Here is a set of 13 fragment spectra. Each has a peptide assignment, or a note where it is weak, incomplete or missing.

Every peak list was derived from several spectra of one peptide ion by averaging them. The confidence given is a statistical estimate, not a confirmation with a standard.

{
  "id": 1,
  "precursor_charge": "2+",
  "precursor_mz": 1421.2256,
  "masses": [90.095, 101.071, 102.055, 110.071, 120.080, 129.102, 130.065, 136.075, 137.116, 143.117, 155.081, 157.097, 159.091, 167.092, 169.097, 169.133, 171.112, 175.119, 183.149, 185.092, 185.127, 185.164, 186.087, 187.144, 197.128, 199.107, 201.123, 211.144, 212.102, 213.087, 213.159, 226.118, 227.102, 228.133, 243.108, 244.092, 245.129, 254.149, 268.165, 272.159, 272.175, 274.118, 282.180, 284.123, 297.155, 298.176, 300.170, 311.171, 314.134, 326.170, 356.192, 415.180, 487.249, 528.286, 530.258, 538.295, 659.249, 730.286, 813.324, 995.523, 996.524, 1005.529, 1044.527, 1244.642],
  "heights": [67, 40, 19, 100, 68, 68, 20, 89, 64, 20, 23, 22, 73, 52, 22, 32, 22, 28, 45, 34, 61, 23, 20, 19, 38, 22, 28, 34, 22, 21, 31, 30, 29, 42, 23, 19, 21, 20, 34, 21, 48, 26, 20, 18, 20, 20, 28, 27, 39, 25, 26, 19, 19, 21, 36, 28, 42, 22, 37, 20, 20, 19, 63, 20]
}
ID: WLVGGGALTTPVNEAMTVGGTTLQSQSR[Label:13C(6)15N(4)]
Match confidence: about even
Fragment ions:
m/z 101.071: Q immonium
m/z 102.055: E immonium
m/z 159.091: W immonium
m/z 185.127: y1
m/z 254.149: y2-H2O
m/z 272.159: y2
m/z 272.175: a2
m/z 300.170: b2
m/z 487.249: y4
m/z 1044.527: y10
m/z 1244.642: y12

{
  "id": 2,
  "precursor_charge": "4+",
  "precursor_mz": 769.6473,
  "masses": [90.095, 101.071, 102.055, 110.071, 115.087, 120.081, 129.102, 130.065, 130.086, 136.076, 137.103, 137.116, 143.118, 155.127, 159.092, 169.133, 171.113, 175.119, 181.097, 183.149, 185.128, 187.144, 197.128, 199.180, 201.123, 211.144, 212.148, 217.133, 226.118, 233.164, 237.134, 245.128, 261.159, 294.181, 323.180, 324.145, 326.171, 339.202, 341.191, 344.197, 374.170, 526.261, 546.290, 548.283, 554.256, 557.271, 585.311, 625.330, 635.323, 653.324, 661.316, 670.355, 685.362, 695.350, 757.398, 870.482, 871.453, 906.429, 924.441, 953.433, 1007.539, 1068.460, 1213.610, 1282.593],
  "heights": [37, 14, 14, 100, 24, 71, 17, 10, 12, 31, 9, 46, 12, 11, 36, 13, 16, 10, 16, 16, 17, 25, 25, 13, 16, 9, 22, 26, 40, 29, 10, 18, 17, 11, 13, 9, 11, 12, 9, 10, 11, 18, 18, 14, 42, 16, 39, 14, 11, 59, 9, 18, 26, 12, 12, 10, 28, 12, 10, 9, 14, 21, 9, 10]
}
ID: SSELHVPSSPQ[Deamidated]LITTPTLWHLATPFEGK[Deamidated]
Match confidence: about even
Fragment ions:
m/z 102.055: E immonium
m/z 110.071: H immonium
m/z 120.081: F immonium
m/z 130.086: y1-H2O
m/z 159.092: W immonium
m/z 374.170: internal PFE
m/z 526.261: a5
m/z 554.256: b5
m/z 625.330: a6
m/z 635.323: b6-H2O
m/z 653.324: b6
m/z 661.316: y6-H2O
m/z 906.429: b9-H2O
m/z 924.441: b9

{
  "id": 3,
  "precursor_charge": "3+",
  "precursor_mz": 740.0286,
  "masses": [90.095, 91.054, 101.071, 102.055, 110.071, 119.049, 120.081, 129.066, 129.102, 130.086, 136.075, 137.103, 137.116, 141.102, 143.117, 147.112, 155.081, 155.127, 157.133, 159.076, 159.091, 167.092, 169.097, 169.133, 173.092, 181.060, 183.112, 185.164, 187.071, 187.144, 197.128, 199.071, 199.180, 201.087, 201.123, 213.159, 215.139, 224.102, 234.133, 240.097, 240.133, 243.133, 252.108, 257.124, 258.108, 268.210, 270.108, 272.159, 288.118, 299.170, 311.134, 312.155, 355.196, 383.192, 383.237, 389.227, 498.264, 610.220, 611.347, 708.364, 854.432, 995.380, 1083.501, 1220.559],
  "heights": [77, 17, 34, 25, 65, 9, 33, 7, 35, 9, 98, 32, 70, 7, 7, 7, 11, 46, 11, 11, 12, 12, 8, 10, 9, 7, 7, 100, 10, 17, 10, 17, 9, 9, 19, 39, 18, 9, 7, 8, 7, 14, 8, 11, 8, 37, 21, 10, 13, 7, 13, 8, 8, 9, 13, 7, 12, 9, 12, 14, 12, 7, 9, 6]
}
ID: VLESAIANAEHNDGADIDDLK[Label:13C(6)15N(2)]
Match confidence: highly likely
Cleavages seen: 9 of 20
Taxon: Escherichia coli
Residues whose order the peaks leave open: V1-L2, E3-E10, N12-D13, G14-D16
Fragment ions:
m/z 102.055: E immonium
m/z 110.071: H immonium
m/z 137.116: y1-H2O
m/z 155.127: y1
m/z 185.164: a2
m/z 213.159: b2
m/z 257.124: internal ANA
m/z 268.210: y2
m/z 270.108: internal ESA-H2O
m/z 272.159: internal SAI
m/z 288.118: internal ESA
m/z 299.170: internal IAN
m/z 383.237: y3
m/z 498.264: y4
m/z 611.347: y5
m/z 708.364: y6-H2O
m/z 854.432: y8
m/z 1083.501: y10
m/z 1220.559: y11

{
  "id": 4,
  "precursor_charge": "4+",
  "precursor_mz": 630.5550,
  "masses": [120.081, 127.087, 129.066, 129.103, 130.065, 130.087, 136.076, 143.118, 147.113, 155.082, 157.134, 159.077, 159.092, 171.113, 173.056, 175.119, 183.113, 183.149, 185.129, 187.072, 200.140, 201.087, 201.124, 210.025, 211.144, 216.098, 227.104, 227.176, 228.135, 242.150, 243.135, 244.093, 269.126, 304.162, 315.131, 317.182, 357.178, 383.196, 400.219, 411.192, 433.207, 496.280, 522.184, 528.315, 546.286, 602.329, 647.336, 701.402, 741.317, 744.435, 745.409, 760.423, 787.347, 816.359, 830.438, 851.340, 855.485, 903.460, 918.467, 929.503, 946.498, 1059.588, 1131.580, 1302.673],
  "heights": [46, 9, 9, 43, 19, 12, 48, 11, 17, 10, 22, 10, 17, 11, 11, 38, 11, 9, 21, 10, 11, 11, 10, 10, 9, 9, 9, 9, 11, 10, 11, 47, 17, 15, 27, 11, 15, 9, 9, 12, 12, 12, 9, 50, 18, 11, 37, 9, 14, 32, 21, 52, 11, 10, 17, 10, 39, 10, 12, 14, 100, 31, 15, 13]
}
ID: M[Oxidation]NDSEFHRLADQLWLTIEER
Match confidence: highly likely
Cleavages seen: 9 of 19
Taxon: Escherichia coli
Residues whose order the peaks leave open: M1-A10, D11-Q12
Fragment ions:
m/z 120.081: F immonium
m/z 159.092: W immonium
m/z 175.119: y1
m/z 304.162: y2
m/z 315.131: internal ADQ
m/z 357.178: internal DQL
m/z 433.207: y3
m/z 546.286: y4
m/z 647.336: y5
m/z 760.423: y6
m/z 787.347: b13++
m/z 946.498: y7
m/z 1059.588: y8
m/z 1302.673: y10

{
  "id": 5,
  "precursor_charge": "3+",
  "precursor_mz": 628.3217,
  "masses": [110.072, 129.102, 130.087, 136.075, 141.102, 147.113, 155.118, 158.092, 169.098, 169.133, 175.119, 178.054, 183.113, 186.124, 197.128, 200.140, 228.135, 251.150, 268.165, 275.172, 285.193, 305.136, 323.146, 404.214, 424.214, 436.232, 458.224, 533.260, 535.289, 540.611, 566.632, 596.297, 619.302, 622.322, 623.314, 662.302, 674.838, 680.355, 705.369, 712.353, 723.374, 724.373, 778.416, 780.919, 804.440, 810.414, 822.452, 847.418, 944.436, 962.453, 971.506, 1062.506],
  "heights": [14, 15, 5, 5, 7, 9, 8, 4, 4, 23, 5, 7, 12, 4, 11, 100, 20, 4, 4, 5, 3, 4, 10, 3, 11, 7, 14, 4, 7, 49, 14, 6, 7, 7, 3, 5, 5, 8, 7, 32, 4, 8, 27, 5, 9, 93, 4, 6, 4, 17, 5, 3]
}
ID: NAHLVSTVVS[Formyl]GKEEEGAK
Match confidence: almost certain
Cleavages seen: 14 of 17
Taxon: Escherichia coli
Residues whose order the peaks leave open: N1-A2, G11-K12, G16-A17
Fragment ions:
m/z 110.072: H immonium
m/z 129.102: y1-H2O
m/z 130.087: y1-NH3
m/z 147.113: y1
m/z 158.092: a2
m/z 200.140: y2-H2O
m/z 275.172: y3
m/z 305.136: b3-H2O
m/z 323.146: b3
m/z 404.214: y4
m/z 424.214: y8++
m/z 436.232: b4
m/z 533.260: y5
m/z 566.632: y16+++
m/z 622.322: b6
m/z 662.302: y6
m/z 674.838: y13++
m/z 705.369: b7-H2O
m/z 723.374: b7
m/z 724.373: y14++
m/z 780.919: y15++
m/z 804.440: b8-H2O
m/z 822.452: b8
m/z 847.418: y8
m/z 944.436: y9-H2O
m/z 962.453: y9

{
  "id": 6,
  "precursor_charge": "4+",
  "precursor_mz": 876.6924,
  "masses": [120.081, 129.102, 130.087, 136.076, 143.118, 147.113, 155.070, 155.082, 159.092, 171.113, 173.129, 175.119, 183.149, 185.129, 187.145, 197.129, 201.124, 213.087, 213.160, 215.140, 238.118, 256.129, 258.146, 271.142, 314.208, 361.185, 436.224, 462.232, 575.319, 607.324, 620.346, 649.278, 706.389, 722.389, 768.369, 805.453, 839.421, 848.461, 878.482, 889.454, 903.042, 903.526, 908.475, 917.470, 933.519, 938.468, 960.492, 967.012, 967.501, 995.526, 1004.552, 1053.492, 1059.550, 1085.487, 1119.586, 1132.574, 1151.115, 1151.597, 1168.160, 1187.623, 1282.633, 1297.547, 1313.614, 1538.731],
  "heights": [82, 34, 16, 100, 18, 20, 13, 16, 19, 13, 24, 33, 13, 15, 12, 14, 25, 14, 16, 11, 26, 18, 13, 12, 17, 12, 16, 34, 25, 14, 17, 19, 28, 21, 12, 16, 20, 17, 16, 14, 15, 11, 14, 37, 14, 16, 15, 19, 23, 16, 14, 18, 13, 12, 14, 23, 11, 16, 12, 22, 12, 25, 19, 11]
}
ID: ALGVDARVG[Myristoyl]NLFSADLFYSPDGEMFDVMEK
Match confidence: about even
Fragment ions:
m/z 120.081: F immonium
m/z 129.102: y1-H2O
m/z 130.087: y1-NH3
m/z 136.076: Y immonium
m/z 147.113: y1
m/z 185.129: b2
m/z 258.146: y2-H2O
m/z 462.232: internal NLFS
m/z 649.278: y11++
m/z 768.369: y6
m/z 1297.547: y11

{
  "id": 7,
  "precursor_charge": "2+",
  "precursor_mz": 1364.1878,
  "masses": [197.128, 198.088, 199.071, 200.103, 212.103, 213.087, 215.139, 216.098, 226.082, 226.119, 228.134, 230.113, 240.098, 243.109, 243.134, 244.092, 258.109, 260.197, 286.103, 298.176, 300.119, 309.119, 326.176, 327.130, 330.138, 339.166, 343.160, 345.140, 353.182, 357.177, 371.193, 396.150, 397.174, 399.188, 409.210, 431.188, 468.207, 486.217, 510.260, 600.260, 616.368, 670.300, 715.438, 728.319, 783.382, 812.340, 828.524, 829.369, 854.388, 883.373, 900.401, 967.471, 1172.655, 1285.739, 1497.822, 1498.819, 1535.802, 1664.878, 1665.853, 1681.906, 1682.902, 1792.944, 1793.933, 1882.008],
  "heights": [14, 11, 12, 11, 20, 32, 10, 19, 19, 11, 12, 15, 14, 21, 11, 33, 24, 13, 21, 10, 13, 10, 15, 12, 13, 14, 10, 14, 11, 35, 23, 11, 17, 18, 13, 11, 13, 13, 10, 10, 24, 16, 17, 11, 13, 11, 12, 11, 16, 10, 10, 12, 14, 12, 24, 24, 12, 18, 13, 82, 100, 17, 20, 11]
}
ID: ESSLSNQTAQPSPDITNELVNELLK
Match confidence: highly likely
Cleavages seen: 8 of 24
Residues whose order the peaks leave open: E1-Q10, P11-S12, P13-D14, T16-E18, N21-L23, L24-K25
Fragment ions:
m/z 199.071: b2-H2O
m/z 260.197: y2
m/z 286.103: b3-H2O
m/z 300.119: internal SPD
m/z 326.176: internal PDI
m/z 327.130: internal TNE-H2O
m/z 330.138: internal SNQ
m/z 339.166: internal NEL-H2O
m/z 343.160: internal VNE
m/z 345.140: internal TNE
m/z 357.177: internal NEL
m/z 397.174: internal PSPD
m/z 399.188: b4-H2O
m/z 431.188: internal SNQT
m/z 486.217: b5-H2O
m/z 510.260: internal PSPDI
m/z 600.260: b6-H2O
m/z 616.368: y5
m/z 670.300: internal PDITNE
m/z 715.438: y6
m/z 728.319: b7-H2O
m/z 828.524: y7
m/z 829.369: b8-H2O
m/z 900.401: b9-H2O
m/z 1172.655: y10
m/z 1285.739: y11
m/z 1497.822: y13
m/z 1498.819: y13 isotope
m/z 1664.878: y15-NH3
m/z 1681.906: y15
m/z 1682.902: y15 isotope
m/z 1792.944: y16-NH3
m/z 1793.933: y16-NH3 isotope

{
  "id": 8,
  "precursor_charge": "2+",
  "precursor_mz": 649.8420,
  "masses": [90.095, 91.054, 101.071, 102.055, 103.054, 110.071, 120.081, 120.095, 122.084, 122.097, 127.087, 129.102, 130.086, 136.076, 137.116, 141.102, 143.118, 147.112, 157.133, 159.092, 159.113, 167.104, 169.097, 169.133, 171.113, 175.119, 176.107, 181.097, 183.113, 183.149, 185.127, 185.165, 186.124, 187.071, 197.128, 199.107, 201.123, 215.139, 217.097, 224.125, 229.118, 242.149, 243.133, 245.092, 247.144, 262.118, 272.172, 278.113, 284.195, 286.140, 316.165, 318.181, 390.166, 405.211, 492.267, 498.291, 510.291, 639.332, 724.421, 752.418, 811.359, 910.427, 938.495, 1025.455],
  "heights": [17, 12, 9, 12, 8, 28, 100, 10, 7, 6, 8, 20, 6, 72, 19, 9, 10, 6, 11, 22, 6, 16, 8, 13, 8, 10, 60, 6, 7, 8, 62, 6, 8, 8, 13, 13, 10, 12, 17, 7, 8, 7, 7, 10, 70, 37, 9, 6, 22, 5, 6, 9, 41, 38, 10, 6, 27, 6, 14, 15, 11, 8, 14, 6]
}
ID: FNVWLEPEVR[Label:13C(6)15N(4)]
Match confidence: almost certain
Cleavages seen: 7 of 9
Taxon: Escherichia coli
Residues whose order the peaks leave open: F1-N2, P7-E8
Fragment ions:
m/z 102.055: E immonium
m/z 120.081: F immonium
m/z 159.092: W immonium
m/z 185.127: y1
m/z 245.092: b2-NH3
m/z 262.118: b2
m/z 284.195: y2
m/z 510.291: y4
m/z 639.332: y5
m/z 752.418: y6
m/z 938.495: y7

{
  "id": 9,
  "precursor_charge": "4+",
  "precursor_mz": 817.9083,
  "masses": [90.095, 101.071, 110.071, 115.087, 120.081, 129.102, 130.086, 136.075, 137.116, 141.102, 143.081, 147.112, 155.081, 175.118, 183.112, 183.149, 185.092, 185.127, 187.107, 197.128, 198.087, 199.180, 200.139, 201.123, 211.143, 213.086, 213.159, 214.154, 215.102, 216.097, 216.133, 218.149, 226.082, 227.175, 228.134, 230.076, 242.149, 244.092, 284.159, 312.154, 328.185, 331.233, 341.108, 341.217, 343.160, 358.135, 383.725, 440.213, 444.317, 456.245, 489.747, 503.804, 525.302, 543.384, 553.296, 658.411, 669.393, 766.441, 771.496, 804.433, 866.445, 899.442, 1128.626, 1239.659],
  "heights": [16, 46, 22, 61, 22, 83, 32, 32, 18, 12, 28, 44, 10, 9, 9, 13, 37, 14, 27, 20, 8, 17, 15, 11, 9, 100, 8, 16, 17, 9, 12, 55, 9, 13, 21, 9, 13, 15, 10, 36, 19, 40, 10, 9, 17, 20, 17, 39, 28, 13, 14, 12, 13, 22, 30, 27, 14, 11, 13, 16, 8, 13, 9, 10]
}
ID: AAPDVQLLM[Carbamidomethyl]NDSQNDQSKQNDQIDVLLAK
Match confidence: about even
Other contenders: AAPDVQLLMNDSQNDQSK[Carbamidomethyl]QNDQIDVLLAK (less likely); AAPDVQLLMNDSQND[Carbamidomethyl]QSKQNDQIDVLLAK (less likely); AAPDVQLLMND[Carbamidomethyl]SQNDQSKQNDQIDVLLAK (less likely)
The fragments leave the site open.
Taxon: Escherichia coli
Fragment ions for the first candidate:
m/z 101.071: Q immonium
m/z 115.087: a2
m/z 129.102: y1-H2O
m/z 130.086: y1-NH3
m/z 143.081: b2
m/z 147.112: y1
m/z 200.139: y2-H2O
m/z 201.123: y2-NH3
m/z 218.149: y2
m/z 312.154: internal PDV
m/z 328.185: internal IDV
m/z 331.233: y3
m/z 341.217: internal VQL
m/z 343.160: internal DVQ
m/z 358.135: internal QND
m/z 440.213: internal PDVQ
m/z 444.317: y4
m/z 456.245: internal DVQL
m/z 543.384: y5
m/z 553.296: internal PDVQL
m/z 658.411: y6
m/z 771.496: y7
m/z 1128.626: y10
m/z 1239.659: y11-NH3

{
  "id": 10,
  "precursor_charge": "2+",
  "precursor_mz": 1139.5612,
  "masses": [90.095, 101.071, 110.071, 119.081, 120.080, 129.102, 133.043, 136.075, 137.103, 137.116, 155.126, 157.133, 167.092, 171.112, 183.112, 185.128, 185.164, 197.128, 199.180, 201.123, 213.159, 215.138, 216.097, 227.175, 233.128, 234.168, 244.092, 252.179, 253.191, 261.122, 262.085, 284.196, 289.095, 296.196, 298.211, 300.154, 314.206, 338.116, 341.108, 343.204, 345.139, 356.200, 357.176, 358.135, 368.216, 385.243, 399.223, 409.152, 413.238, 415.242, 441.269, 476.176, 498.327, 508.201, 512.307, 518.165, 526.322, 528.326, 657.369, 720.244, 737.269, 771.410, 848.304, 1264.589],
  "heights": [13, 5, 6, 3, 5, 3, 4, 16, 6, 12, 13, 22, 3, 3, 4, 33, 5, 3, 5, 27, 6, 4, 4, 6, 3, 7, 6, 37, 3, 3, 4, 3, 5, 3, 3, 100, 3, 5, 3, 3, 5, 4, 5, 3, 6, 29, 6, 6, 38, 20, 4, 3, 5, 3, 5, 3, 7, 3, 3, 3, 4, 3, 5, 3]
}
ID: ALDIIVTC[Carbamidomethyl]QGGDYTNEIYPK[Label:13C(6)15N(2)]
Match confidence: almost certain
Cleavages seen: 11 of 19
Taxon: Escherichia coli
Residues whose order the peaks leave open: A1-L2, V6-Q9, G10-T14
Fragment ions:
m/z 101.071: Q immonium
m/z 133.043: C(cam) immonium
m/z 136.075: Y immonium
m/z 137.116: y1-H2O
m/z 155.126: y1
m/z 157.133: a2
m/z 183.112: internal VT-H2O
m/z 185.128: b2
m/z 185.164: internal IV-CO
m/z 199.180: internal II-CO
m/z 201.123: internal VT
m/z 213.159: internal IV
m/z 216.097: internal TN
m/z 227.175: internal II
m/z 233.128: internal YP-CO
m/z 234.168: y2-H2O
m/z 244.092: internal NE
m/z 252.179: y2
m/z 261.122: internal YP
m/z 262.085: internal TC[Carbamidomethyl]
m/z 289.095: internal C[Carbamidomethyl]Q
m/z 296.196: internal IVT-H2O
m/z 300.154: b3
m/z 314.206: internal IVT
m/z 345.139: internal TNE
m/z 357.176: internal NEI
m/z 358.135: internal QGGD
m/z 385.243: a4
m/z 413.238: b4
m/z 415.242: y3
m/z 441.269: internal DIIV
m/z 498.327: a5
m/z 508.201: internal YTNE
m/z 526.322: b5
m/z 528.326: y4
m/z 657.369: y5
m/z 771.410: y6
m/z 1264.589: y11

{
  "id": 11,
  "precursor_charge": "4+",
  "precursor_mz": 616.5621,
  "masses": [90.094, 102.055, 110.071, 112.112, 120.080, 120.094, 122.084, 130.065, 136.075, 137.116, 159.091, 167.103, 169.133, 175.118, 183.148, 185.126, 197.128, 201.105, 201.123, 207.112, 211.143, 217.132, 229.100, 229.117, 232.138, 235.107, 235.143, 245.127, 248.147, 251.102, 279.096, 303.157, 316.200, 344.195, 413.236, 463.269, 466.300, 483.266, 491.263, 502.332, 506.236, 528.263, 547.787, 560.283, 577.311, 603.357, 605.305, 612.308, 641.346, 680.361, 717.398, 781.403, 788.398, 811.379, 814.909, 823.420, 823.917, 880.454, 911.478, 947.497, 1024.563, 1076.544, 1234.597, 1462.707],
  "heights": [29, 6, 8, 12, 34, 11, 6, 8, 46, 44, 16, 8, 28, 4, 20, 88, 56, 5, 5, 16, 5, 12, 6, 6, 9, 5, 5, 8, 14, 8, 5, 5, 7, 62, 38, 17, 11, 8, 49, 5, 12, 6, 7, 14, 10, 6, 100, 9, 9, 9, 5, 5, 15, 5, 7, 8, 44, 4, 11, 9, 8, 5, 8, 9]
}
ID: AYIDYVGSWGPMVLGHNHPAIR[Label:13C(6)15N(4)]
Match confidence: highly likely
Cleavages seen: 7 of 21
Taxon: Escherichia coli
Residues whose order the peaks leave open: A1-Y2, I3-V13, G15-H16, P19-I21
Fragment ions:
m/z 110.071: H immonium
m/z 136.075: Y immonium
m/z 159.091: W immonium
m/z 185.126: y1
m/z 207.112: a2
m/z 235.107: b2
m/z 344.195: internal MVL
m/z 466.300: y4
m/z 603.357: y5
m/z 612.308: parent-NH3++++
m/z 717.398: y6
m/z 911.478: y8
m/z 1024.563: y9

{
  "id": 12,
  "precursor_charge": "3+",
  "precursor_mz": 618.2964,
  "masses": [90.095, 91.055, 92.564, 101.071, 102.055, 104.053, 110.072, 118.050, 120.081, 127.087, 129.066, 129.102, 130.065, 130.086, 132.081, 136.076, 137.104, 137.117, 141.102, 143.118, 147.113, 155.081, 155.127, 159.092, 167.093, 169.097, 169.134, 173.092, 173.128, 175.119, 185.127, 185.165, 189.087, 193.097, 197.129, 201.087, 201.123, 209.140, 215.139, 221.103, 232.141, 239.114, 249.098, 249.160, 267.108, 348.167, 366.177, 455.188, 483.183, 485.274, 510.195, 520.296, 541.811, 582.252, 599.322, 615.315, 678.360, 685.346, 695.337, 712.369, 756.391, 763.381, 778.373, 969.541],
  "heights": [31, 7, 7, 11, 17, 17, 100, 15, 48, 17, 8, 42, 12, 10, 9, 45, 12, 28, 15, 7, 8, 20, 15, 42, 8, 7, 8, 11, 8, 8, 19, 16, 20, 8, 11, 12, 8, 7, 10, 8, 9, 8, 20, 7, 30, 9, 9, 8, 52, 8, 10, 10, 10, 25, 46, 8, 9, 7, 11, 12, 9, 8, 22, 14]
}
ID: [Carboxymethyl]-SAEHVLTMLNEHEVK[Carboxymethyl]
Match confidence: about even
Fragment ions:
m/z 102.055: E immonium
m/z 104.053: M immonium
m/z 110.072: H immonium
m/z 118.050: a1
m/z 189.087: a2
m/z 348.167: b6++
m/z 366.177: internal EHV
m/z 455.188: a4
m/z 483.183: b4
m/z 510.195: internal NEHE
m/z 582.252: b5
m/z 695.337: b6
m/z 778.373: b7-H2O

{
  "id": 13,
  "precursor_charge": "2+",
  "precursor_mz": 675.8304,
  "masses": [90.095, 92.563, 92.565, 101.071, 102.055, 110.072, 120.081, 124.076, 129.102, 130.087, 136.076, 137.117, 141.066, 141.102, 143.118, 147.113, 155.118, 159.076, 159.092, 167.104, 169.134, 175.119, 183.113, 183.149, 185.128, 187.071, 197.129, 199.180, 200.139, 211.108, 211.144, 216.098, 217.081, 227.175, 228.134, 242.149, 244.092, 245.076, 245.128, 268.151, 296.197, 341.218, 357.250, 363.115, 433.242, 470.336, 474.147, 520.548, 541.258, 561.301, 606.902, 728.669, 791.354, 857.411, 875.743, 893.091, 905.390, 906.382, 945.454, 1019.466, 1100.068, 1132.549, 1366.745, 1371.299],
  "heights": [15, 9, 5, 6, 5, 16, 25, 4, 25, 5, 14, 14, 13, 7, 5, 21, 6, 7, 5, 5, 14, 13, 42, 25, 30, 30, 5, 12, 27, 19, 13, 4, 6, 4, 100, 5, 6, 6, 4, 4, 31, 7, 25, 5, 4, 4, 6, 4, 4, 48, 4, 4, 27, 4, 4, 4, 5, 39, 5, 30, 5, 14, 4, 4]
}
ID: INLLDDN[Deamidated]Q[Deamidated]FTR
Match confidence: more likely than not
Other contenders: INLLDDN[Deamidated]QFTR[Deamidated] (less likely); INLLDDNQ[Deamidated]FTR[Deamidated] (less likely)
The fragments leave the site open.
Taxon: Escherichia coli
Fragment ions for the first candidate:
m/z 120.081: F immonium
m/z 175.119: y1
m/z 200.139: a2
m/z 211.108: b2-NH3
m/z 228.134: b2
m/z 341.218: b3

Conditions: In terms of species, the sample is from Escherichia coli. MS/MS fragmentation: HCD.